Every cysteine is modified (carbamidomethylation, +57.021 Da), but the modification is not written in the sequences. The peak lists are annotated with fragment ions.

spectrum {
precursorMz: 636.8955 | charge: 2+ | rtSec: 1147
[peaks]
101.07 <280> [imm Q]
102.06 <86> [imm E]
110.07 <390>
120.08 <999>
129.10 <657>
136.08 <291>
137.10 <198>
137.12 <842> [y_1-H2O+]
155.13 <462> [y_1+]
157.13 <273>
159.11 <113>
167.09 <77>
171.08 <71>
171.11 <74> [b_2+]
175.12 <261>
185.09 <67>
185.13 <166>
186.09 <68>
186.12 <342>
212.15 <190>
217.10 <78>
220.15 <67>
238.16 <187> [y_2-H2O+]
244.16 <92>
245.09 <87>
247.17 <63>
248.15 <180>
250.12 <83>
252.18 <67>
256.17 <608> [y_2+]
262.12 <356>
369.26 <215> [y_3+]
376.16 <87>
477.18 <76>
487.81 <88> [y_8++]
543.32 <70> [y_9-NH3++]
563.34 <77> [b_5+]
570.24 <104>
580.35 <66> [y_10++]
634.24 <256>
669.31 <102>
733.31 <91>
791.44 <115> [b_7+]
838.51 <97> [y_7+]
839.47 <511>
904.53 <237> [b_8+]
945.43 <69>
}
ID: LGQK[Label:13C(6)15N(2)]QEVIITK[Label:13C(6)15N(2)] - 99%
Chemical formula: C44[13C]12H101N11[15N]4O17
Bonds covered: 9 of 10
Protein match: Helicase-like transcription factor (HLTF, Q14527)
Location: 949-959
Measured neutral mass: 1271.776 Da

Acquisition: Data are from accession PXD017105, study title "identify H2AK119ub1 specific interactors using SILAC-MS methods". Origin (species): Homo sapiens. Recorded for this sample: strain: HEK293T; material: nuclear extract pull-down; extract: mononucleosome pull-down, in-gel digest; bait: H2AK119ub1 mononucleosome and unmodified H2A mononucleosome mixed. Digestion was done with trypsin. The instrument was Q Exactive, and the fragmentation method was HCD.